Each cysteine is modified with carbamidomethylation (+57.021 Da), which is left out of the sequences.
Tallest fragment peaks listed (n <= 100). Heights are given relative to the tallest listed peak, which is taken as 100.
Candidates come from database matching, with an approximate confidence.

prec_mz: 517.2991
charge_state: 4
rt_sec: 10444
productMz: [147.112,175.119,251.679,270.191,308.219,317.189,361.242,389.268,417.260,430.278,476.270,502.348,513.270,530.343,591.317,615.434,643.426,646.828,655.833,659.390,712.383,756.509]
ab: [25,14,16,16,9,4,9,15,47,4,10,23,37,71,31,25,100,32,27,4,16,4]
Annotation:
- y1 +K, 147.112
- y3 +TL, 361.242
- y4 +D, 476.270
- y9²⁺, 513.270
- y11²⁺ +GV, 591.317
- y12²⁺ +E, 655.833
- y13²⁺ +L, 712.383
- b2 +IR, 270.191
- b3 +F, 417.260
- b4 +L, 530.343
- b5 +L, 643.426
- b6 +L, 756.509
- y12-H2O²⁺, 646.828
- a3, 389.268
- a4, 502.348
- a5, 615.434
Possible identities:
#1 IRFLLLEGVHQNAVDTLK (confidence 0.99)
Mods: none
Elemental formula: C94H156N26O26
Error: -0.5 ppm
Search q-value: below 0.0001
Source protein: D-3-phosphoglycerate dehydrogenase (serA, Q88CM5)
Species: Pseudomonas putida
Neutral mass: 2065.167 Da

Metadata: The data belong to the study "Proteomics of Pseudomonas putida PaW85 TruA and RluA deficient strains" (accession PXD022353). Sample organism: Pseudomonas putida KT2440. Proteolysis was carried out with trypsin. Measured on LTQ Orbitrap XL.